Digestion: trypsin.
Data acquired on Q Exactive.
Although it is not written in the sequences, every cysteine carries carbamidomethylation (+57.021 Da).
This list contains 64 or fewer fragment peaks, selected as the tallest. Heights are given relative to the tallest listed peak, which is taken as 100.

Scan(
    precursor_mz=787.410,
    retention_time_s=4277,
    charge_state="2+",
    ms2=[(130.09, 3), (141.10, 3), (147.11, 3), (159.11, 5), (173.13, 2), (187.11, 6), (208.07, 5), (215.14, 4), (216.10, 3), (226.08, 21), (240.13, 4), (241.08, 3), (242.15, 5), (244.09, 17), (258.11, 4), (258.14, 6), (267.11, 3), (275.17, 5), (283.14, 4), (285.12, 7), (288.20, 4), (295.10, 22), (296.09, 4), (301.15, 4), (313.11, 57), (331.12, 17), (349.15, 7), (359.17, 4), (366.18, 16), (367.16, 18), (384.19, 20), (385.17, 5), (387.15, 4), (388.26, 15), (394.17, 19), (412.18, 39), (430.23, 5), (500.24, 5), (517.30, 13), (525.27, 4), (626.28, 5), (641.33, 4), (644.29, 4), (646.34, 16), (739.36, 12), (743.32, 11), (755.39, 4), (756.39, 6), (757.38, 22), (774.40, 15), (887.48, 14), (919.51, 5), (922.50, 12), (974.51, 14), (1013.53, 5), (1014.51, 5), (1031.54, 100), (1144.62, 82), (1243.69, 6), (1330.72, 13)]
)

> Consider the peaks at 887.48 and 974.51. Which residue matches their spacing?
The difference is 87.03, which corresponds to serine (S), residue mass 87.03.

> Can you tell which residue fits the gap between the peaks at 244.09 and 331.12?
The match is serine (S): gap 87.03, residue mass 87.03.

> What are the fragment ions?
y1-NH3 at 130.09; y1 at 147.11; internal SV-CO at 159.11; internal SV at 187.11; a2 at 216.10; b2-H2O at 226.08; internal IQ at 242.15; b2 at 244.09; internal QE at 258.11; y2-NH3 at 258.14; y2 at 275.17; internal NSV-H2O at 283.14; internal NSV at 301.15; b3-H2O at 313.11; b3 at 331.12; internal QEE at 387.15; y3 at 388.26; b4-H2O at 412.18; internal IQEE at 500.24; y4 at 517.30; b5-H2O at 525.27; y5 at 646.34; y6-H2O at 756.39; y6-NH3 at 757.38; y6 at 774.40; y7 at 887.48; y8 at 974.51; y9-H2O at 1013.53; y9-NH3 at 1014.51; y9 at 1031.54; y10 at 1144.62; y11 at 1243.69; y12 at 1330.72

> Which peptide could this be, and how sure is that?
1) ENSVLGSIQEELQK - firm, 99%

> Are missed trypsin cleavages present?
There are none.

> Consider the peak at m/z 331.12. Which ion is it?
The peak at m/z 331.12 comes from b3, that is, the first 3 residues (ENS), charge 1+.

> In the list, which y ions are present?
y1, y2, y3, y4, y5, y6, y7, y8, y9, y10, y11 and y12.